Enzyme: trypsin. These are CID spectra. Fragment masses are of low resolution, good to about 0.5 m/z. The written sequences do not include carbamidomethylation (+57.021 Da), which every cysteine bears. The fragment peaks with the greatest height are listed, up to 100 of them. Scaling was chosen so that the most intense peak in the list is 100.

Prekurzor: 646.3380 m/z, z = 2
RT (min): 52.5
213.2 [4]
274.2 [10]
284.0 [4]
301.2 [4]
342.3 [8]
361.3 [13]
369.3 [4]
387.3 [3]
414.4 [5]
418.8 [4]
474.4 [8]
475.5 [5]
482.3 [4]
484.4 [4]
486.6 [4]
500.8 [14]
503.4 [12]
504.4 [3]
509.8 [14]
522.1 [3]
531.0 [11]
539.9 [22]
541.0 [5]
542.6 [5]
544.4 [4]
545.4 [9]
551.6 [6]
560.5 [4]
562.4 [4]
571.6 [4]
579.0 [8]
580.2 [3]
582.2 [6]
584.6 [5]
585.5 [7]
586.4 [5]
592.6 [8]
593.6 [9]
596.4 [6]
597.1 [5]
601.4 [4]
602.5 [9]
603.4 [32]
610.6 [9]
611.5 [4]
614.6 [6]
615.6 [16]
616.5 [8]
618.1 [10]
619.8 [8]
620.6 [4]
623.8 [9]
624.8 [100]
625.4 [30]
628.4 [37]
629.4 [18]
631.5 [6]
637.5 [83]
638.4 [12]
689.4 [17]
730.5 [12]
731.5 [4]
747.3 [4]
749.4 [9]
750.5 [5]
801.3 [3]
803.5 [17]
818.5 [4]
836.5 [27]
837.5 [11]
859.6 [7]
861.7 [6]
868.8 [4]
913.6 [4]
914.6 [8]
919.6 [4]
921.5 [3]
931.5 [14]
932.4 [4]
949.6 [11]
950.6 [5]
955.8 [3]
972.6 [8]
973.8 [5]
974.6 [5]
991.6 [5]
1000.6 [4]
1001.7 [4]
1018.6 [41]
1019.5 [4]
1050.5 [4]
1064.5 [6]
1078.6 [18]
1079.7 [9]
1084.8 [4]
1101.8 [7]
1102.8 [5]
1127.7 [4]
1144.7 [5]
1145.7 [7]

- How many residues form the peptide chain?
  12 residues.

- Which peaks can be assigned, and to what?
  274.2 = b2; 361.3 = y3 or b3; 474.4 = y4; 500.8 = y10-H2O++; 509.8 = y10++; 545.4 = y5; 637.5 = precursor-H2O++; 689.4 = y7; 747.3 = b7; 801.3 = b8-NH3; 803.5 = y8; 818.5 = b8; 931.5 = b9 or y9; 1000.6 = y10-H2O; 1018.6 = y10; 1019.5 = y10 iso1

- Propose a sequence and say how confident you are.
  SWSQNGSAITIK [0.99]

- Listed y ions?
  y4, y5, y7, y8 and y10.

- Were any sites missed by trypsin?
  It has none.